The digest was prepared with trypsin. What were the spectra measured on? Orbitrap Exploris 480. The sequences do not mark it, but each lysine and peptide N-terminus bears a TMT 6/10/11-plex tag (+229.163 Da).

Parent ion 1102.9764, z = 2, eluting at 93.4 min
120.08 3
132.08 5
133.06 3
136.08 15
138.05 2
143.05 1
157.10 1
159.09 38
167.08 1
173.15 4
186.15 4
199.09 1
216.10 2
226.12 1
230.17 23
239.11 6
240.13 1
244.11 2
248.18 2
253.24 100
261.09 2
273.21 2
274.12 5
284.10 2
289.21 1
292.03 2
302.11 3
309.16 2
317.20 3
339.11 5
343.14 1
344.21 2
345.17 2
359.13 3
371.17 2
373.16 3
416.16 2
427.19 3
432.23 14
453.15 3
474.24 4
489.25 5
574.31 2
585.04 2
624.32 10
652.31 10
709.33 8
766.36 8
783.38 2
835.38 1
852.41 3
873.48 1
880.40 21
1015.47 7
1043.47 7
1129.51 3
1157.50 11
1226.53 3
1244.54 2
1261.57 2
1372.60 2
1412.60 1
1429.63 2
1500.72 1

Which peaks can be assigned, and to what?
159.09  imm. W
230.17  cleaved tag
880.40  b7
136.08  imm. Y
432.23  b2
1157.50  b9
652.31  b4
624.32  a4
766.36  b6
709.33  b5
1015.47  a8
1043.47  b8
489.25  b3
852.41  a7
359.13  y3-17
1226.53  b10-18
133.06  y1
1129.51  a9
317.20  b1
1244.54  b10
1429.63  b12
1372.60  b11
289.21  a1
1412.60  b12-17

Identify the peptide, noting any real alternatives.
SDGYGGNYNSQGVDWWGN - 99%

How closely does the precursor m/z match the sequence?
We calculate m/z 1102.9772, so the error is -0.7 ppm.

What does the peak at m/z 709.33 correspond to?
m/z 709.33 = b5; the first 5 residues (SDGYG), charge 1+.

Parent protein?
ATP-dependent RNA helicase DDX3X (DDX3X, O00571), residues 645 to 662 (shared; other genes: 1).